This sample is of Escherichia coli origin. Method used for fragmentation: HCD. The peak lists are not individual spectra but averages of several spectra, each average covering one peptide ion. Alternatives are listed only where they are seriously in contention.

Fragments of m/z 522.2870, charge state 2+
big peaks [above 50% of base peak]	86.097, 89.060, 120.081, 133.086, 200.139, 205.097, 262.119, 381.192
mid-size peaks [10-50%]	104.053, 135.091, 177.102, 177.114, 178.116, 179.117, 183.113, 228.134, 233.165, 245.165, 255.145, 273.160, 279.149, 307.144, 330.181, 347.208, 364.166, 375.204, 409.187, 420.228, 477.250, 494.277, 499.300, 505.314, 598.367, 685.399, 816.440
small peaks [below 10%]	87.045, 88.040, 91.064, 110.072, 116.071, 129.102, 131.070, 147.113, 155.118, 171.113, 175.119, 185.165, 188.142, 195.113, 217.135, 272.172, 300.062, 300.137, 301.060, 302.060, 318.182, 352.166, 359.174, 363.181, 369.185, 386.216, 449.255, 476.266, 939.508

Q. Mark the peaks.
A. y1 175.119, y2 272.172, y3 386.216, y4 499.300, y5 598.367, y6 685.399, y7 816.440, b2 228.134, b3 359.174, y2-NH3 255.145, y3-NH3 369.185, a2 200.139, imm. L/I 86.097, imm. M 104.053

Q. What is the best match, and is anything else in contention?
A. NLMSVLNPR
Posterior probability: 99%

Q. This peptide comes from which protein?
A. Alkyl hydroperoxide reductase subunit F (ahpF, P35340), residues 140 to 148.

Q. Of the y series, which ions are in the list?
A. y1, y2, y3, y4, y5, y6 and y7.